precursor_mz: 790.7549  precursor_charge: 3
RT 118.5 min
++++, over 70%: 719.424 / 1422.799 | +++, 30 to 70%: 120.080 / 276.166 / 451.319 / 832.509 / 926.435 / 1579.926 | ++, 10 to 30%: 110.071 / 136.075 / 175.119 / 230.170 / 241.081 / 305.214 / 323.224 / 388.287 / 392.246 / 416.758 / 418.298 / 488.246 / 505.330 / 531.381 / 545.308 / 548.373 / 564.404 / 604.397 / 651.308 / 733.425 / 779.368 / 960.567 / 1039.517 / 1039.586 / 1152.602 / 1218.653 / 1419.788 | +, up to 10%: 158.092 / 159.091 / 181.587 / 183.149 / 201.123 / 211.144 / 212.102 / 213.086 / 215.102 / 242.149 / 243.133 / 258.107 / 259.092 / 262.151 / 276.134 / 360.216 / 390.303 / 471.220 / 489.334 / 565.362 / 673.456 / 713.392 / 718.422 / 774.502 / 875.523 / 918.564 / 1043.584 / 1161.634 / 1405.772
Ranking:
  [TMTpro]-SLVDLQEELLFQYPDTR (99%)
Formula: C101[13C]7H169N23[15N]2O34
Precursor mass error: -0.4 ppm
Matched intensity: 52%
Cleavages seen: 14 of 16
Protein: Protein AATF (Aatf, Q9JKX4)
Position in protein: 255-271
Protein's organism: Mus musculus
Measured neutral mass: 2369.243 Da
Fragment assignments:
175.119	y1+
276.166	y2+
488.246	y4+
651.308	y5+
779.368	y6+
926.435	y7+
1039.517	y8+
1152.602	y9+
392.246	b1+
505.330	b2+
604.397	b3+
719.424	b4+
832.509	b5+
960.567	b6+
1218.653	b8+
158.092	y1-NH3+
471.220	y4-NH3+
213.086	internal PD
215.102	internal VD
241.081	internal EE-H2O
242.149	internal LQ
243.133	internal EL
258.107	internal QE
259.092	internal EE
276.134	internal FQ
120.080	immonium F
136.075	immonium Y
305.214	cleaved tag

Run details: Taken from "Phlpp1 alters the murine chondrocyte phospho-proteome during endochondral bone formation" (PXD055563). In terms of species, the sample is from Mus musculus. Conditions of this sample: material: chondrocytes; extract: total protein (unenriched); fraction: 02. The protease used was trypsin. Acquired on Orbitrap Fusion Lumos.